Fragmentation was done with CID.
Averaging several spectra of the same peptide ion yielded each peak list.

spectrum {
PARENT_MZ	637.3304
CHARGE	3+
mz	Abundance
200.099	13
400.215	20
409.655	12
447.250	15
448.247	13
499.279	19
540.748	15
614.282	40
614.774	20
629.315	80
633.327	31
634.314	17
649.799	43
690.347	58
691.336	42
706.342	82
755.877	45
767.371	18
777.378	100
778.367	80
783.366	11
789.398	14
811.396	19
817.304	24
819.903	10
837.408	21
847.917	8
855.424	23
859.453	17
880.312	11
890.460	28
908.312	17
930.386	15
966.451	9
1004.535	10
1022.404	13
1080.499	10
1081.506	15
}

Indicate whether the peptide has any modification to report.
No, there is none to report.

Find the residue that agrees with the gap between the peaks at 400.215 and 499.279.
The gap equals 99.064 and corresponds to valine (V), which has a residue mass of 99.068.

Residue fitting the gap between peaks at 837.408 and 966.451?
That is a gap of 129.043, so it matches glutamate (E) (residue mass 129.043).

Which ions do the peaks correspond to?
629.315 y5, 837.408 y7 +AH, 966.451 y8 +E, 1080.499 y9 +N, 540.748 y9^2, 614.282 y10^2 +F, 649.799 y11^2 +A, 706.342 y12^2 +I, 755.877 y13^2 +V, 819.903 y14^2 +Q, 855.424 y15^2 +A, 400.215 b4, 499.279 b5 +V, 811.396 y14-17^2, 200.099 int. AQ, 614.774 y10^2 iso1

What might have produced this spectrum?
SLAQVIAFNEAHPVEER
How sure: high, 99%

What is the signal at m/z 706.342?
Ion: y12^2. m/z: 706.342. Corresponds to the last 12 residues (IAFNEAHPVEER), charge 2+.

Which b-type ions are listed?
b4 and b5.

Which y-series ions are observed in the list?
y5, y7, y8, y9, y10, y11, y12, y13, y14 and y15.